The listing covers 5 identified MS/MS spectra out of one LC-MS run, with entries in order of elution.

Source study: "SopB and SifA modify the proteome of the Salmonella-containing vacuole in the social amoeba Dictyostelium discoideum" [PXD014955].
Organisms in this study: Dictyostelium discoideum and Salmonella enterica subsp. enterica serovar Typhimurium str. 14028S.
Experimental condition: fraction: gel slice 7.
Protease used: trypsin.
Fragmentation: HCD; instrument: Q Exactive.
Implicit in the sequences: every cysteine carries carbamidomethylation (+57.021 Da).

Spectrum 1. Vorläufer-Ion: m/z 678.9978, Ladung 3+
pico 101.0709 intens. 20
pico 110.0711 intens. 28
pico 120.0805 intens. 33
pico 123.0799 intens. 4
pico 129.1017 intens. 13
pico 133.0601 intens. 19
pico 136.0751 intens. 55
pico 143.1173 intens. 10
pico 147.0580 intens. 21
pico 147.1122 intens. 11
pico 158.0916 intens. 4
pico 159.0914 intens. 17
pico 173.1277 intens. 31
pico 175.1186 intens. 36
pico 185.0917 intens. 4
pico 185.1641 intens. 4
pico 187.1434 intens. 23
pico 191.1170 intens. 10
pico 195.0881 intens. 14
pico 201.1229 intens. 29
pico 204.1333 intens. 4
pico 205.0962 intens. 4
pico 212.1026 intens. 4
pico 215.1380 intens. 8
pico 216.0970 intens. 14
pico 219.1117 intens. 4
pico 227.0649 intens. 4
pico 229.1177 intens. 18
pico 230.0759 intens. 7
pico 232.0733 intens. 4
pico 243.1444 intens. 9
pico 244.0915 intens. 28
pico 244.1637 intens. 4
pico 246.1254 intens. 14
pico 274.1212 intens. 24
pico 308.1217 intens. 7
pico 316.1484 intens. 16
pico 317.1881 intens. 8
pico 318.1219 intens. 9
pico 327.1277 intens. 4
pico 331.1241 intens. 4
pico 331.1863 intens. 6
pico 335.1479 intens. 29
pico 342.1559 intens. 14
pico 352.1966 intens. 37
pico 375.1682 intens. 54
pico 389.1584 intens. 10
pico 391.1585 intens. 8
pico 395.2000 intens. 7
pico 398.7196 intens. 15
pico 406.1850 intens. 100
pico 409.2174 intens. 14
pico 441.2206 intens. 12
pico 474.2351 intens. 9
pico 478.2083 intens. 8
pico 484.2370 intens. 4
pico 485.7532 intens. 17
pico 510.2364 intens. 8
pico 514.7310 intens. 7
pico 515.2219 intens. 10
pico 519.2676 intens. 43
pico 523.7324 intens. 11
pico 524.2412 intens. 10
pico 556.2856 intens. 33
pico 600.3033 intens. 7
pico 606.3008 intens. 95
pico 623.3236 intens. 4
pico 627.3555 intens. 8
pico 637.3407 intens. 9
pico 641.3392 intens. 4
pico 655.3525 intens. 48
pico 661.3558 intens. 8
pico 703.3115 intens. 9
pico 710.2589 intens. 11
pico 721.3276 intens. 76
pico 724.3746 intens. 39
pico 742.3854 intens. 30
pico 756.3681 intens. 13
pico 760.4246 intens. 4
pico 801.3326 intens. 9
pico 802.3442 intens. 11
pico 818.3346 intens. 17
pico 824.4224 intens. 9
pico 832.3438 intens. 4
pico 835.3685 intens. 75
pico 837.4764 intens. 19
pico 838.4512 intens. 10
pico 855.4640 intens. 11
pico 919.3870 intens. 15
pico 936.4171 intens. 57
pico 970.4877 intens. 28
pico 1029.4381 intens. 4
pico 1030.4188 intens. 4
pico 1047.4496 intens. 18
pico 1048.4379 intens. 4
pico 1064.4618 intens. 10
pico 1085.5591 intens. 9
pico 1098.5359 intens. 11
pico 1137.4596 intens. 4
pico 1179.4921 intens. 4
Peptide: TIHGFVSLDQTNDSIACR via the M+1 peak (secure, 99%)
Calculated monoisotopic mass: 2032.9636 Da
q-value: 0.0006
Residues the ladder does not order: T1-I2
Fragment annotation:
- 101.0709: Q immonium
- 110.0711: H immonium
- 120.0805: F immonium
- 158.0916: y1-NH3
- 173.1277: SL-CO internal
- 175.1186: y1
- 187.1434: a2
- 195.0881: HG internal
- 201.1229: SL internal
- 205.0962: GF internal
- 215.1380: b2
- 216.0970: TN internal
- 229.1177: LD internal
- 230.0759: ND internal
- 232.0733: AC internal
- 244.0915: DQ internal
- 316.1484: SLD internal
- 318.1219: y2-NH3
- 331.1241: TND internal
- 335.1479: y2
- 342.1559: HGF internal
- 352.1966: b3
- 389.1584: y3-NH3
- 406.1850: y3
- 409.2174: b4
- 441.2206: HGFV internal
- 485.7532: b9²⁺
- 519.2676: y4
- 523.7324: y9-H2O²⁺
- 556.2856: b5
- 600.3033: b11²⁺
- 606.3008: y5
- 627.3555: a6
- 637.3407: b6-H2O
- 655.3525: b6
- 703.3115: y6-H2O
- 721.3276: y6
- 724.3746: b7-H2O
- 742.3854: b7
- 818.3346: y7-NH3
- 835.3685: y7
- 855.4640: b8
- 919.3870: y8-NH3
- 936.4171: y8
- 970.4877: b9
- 1047.4496: y9-NH3
- 1179.4921: y10

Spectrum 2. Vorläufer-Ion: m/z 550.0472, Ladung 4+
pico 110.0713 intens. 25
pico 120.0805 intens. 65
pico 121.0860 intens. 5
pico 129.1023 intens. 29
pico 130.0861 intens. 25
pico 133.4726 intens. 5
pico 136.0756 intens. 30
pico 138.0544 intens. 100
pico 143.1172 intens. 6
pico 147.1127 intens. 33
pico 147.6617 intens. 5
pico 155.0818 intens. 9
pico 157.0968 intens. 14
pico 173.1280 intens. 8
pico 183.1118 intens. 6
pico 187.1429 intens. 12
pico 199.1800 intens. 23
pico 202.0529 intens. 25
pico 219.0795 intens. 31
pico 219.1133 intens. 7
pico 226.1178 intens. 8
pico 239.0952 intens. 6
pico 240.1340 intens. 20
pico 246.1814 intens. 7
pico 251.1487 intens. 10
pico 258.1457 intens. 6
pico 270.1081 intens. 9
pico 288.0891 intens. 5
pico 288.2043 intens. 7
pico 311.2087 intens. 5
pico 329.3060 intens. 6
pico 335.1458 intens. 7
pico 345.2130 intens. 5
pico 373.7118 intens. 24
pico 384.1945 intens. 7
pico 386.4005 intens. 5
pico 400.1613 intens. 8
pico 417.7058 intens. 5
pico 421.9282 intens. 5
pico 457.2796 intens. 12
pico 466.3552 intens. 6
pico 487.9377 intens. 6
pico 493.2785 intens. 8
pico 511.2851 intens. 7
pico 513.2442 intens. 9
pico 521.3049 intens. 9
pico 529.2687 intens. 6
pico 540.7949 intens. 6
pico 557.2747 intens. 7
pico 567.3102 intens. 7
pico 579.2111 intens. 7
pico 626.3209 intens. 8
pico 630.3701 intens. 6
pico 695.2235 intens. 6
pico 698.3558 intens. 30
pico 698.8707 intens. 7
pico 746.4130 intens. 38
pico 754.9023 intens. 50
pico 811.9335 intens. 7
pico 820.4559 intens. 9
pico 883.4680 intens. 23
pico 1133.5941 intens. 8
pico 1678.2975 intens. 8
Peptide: AM[Oxidation]VGSIILFDHIHPQGAFVK via the M+1 peak (probable, 90%)
Calculated monoisotopic mass: 2195.1561 Da
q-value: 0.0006
Protein: CYFIP-related Rac1 interactor homolog (cyri, Q8T2H0)
Taxon: Dictyostelium discoideum
Residues the ladder does not order: A1-M2, V3-I7, F9-D10, H11-I12, P14-Q15, G16-F18
Fragment annotation:
- 110.0713: H immonium
- 120.0805: F immonium
- 129.1023: y1-H2O
- 130.0861: y1-NH3
- 147.1127: y1
- 155.0818: b2-CH4SO
- 157.0968: VG internal
- 219.0795: b2
- 219.1133: AF internal
- 226.1178: PQ internal
- 240.1340: GSI-H2O internal
- 246.1814: y2
- 251.1487: HI internal
- 258.1457: GSI internal
- 373.7118: y7²⁺
- 400.1613: FDH internal
- 511.2851: b6-CH4SO
- 513.2442: LFDH internal
- 521.3049: y5
- 557.2747: b6-H2O
- 567.3102: y10²⁺
- 698.3558: y12²⁺
- 746.4130: y7
- 754.9023: y13²⁺
- 883.4680: y8
- 1133.5941: y10

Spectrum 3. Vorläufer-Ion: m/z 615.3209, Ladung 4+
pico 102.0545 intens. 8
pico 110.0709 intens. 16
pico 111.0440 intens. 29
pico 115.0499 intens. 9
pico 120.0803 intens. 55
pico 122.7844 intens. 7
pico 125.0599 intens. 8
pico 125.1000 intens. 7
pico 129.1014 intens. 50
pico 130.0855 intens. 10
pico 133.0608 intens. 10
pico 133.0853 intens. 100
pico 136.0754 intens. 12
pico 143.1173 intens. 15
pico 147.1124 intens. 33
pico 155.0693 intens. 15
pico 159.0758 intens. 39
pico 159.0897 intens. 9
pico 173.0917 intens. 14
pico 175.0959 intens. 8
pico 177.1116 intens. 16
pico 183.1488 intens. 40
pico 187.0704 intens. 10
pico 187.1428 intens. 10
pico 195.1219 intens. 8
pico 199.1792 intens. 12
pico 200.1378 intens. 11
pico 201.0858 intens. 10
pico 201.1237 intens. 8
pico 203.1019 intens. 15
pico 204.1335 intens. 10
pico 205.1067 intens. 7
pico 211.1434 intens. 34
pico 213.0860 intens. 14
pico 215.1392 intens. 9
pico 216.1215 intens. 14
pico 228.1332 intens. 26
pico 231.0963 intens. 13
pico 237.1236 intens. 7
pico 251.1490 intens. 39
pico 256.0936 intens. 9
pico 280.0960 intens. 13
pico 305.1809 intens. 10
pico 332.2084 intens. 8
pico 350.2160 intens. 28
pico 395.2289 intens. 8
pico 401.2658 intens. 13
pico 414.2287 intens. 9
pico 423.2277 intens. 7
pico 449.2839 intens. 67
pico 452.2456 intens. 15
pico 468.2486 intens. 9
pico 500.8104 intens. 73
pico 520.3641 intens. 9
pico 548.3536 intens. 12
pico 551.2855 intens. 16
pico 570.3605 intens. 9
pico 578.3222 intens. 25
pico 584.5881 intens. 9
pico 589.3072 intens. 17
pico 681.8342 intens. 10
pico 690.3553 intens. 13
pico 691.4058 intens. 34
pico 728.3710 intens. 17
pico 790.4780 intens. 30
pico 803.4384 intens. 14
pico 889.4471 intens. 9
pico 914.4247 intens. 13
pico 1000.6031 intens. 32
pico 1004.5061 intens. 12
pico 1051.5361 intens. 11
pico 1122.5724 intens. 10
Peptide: HLVVVGGGDTAAEEATFLTHFASK via the M+1 peak (probable, 90%)
Calculated monoisotopic mass: 2456.2336 Da
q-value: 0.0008
Protein: Thioredoxin reductase (trrA, Q54UU8)
Taxon: Dictyostelium discoideum
Residues the ladder does not order: H1-L2, G6-T10, A11-F17, A22-S23
Fragment annotation:
- 102.0545: E immonium
- 110.0709: H immonium
- 120.0803: F immonium
- 129.1014: y1-H2O
- 130.0855: y1-NH3
- 147.1124: y1
- 251.1490: b2
- 305.1809: y3
- 332.2084: b3-H2O
- 350.2160: b3
- 449.2839: b4
- 452.2456: y4
- 468.2486: b10²⁺
- 548.3536: b5
- 589.3072: y5
- 681.8342: y12-H2O²⁺
- 690.3553: y6
- 803.4384: y7

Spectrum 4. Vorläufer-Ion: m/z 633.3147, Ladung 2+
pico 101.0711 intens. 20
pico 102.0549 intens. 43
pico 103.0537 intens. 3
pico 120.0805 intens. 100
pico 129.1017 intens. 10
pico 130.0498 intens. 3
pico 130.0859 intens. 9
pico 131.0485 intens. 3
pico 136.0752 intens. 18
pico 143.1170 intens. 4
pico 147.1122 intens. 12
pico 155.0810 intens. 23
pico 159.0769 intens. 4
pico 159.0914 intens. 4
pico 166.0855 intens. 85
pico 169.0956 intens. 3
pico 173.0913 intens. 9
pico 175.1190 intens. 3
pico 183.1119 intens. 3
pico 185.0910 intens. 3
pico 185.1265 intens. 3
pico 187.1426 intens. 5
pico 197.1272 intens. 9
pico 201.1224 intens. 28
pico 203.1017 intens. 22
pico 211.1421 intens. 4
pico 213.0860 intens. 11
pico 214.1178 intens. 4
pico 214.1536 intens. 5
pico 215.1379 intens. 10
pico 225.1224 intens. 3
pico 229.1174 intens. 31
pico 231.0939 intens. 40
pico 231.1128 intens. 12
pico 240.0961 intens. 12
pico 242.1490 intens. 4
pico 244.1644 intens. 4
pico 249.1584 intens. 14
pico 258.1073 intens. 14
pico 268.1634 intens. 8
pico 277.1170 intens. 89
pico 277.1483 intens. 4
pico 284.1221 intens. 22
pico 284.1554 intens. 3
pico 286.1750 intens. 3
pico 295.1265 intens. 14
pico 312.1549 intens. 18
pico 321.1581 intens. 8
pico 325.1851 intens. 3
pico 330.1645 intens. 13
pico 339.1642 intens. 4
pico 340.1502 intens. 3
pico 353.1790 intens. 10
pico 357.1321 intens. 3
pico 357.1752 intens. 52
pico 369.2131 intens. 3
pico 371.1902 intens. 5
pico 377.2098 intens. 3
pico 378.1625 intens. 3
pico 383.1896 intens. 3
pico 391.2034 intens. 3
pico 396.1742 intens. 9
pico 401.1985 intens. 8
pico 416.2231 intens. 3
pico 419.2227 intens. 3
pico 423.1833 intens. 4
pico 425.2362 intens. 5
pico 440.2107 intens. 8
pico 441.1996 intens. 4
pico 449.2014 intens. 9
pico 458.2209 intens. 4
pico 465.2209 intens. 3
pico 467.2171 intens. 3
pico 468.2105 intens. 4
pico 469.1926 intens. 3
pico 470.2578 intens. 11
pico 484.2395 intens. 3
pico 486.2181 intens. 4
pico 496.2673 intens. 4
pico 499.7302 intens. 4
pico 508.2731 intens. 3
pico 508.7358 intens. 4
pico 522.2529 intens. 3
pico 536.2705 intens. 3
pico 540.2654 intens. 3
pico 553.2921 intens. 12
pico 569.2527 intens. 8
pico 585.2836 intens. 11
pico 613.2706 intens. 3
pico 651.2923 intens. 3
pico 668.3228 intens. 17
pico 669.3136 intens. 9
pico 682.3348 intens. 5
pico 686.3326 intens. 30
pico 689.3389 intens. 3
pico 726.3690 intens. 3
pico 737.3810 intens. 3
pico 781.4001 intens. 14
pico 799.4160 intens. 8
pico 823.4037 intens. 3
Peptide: VEQLDTIATEF (secure, 99%)
Calculated monoisotopic mass: 1264.6187 Da
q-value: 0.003
Protein: Protein disulfide-isomerase 1 (pdi1, Q86IA3)
Taxon: Dictyostelium discoideum
Residues the ladder does not order: V1-E2
Fragment annotation:
- 101.0711: Q immonium
- 102.0549: E immonium
- 120.0805: F immonium
- 155.0810: AT-H2O internal
- 166.0855: y1
- 173.0913: AT internal
- 185.1265: IA internal
- 187.1426: TI-CO internal
- 197.1272: TI-H2O internal
- 201.1224: a2
- 214.1536: QL-CO internal
- 215.1379: TI internal
- 229.1174: b2
- 240.0961: EQ-H2O internal
- 242.1490: QL internal
- 258.1073: EQ internal
- 268.1634: TIA-H2O internal
- 277.1170: y2-H2O
- 286.1750: TIA internal
- 295.1265: y2
- 312.1549: LDT-H2O internal
- 330.1645: LDT internal
- 339.1642: b3-H2O
- 340.1502: b3-NH3
- 353.1790: EQL-H2O internal
- 357.1752: b3
- 371.1902: EQL internal
- 378.1625: y3-H2O
- 396.1742: y3
- 401.1985: DTIA internal
- 449.2014: y4-H2O
- 458.2209: QLDT internal
- 470.2578: b4
- 486.2181: EQLD internal
- 585.2836: b5
- 668.3228: b6-H2O
- 686.3326: b6
- 781.4001: b7-H2O
- 799.4160: b7

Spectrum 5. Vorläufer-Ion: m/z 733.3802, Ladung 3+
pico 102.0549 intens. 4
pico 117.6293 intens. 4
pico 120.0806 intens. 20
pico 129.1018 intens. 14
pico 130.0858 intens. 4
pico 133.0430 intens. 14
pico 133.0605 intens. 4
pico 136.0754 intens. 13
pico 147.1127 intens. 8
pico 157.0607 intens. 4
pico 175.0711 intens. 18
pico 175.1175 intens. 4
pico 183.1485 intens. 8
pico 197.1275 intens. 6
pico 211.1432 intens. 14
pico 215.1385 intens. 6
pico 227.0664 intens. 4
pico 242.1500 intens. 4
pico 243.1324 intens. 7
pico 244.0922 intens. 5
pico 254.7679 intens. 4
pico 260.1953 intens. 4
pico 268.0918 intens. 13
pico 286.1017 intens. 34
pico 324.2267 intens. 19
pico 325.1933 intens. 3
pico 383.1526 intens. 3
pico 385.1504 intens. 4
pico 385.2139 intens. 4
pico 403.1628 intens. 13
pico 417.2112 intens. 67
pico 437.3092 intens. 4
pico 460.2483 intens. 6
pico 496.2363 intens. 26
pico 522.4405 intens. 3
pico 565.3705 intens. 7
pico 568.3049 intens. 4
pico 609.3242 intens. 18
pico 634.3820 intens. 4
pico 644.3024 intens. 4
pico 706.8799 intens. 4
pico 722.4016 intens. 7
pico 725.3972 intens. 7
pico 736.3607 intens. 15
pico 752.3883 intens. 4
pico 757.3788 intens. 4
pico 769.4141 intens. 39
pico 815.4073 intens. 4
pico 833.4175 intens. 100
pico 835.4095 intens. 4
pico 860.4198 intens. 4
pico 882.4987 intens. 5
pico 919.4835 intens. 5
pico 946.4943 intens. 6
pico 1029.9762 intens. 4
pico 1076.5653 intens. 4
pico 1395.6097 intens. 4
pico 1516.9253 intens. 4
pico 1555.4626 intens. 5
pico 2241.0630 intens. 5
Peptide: [Acetyl]-DQPIILQCLELPGAM[Oxidation]NSLK (probable, 85%)
Calculated monoisotopic mass: 2197.1123 Da
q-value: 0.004
Protein: Probable malate dehydrogenase 2, mitochondrial (mdhB, Q54D04)
Taxon: Dictyostelium discoideum
Residues the ladder does not order: D1-Q2, Q7-E10, G13-S17
Fragment annotation:
- 102.0549: E immonium
- 129.1018: y1-H2O
- 130.0858: y1-NH3
- 133.0430: C(cam) immonium
- 147.1127: y1
- 183.1485: PI-CO internal
- 211.1432: PI internal
- 215.1385: LE-CO internal
- 242.1500: LQ internal
- 243.1324: LE internal
- 260.1953: y2
- 268.0918: b2-H2O
- 286.1017: b2
- 324.2267: PII internal
- 383.1526: b3
- 385.1504: CLE-H2O internal
- 385.2139: y8-CH4SO²⁺
- 403.1628: CLE internal
- 417.2112: y8²⁺
- 437.3092: PIIL internal
- 496.2363: b4
- 565.3705: PIILQ internal
- 609.3242: b5
- 722.4016: b6
- 725.3972: PIILQC internal
- 736.3607: y7
- 769.4141: y8-CH4SO
- 815.4073: y8-H2O
- 833.4175: y8
- 882.4987: y9-CH4SO
- 946.4943: y9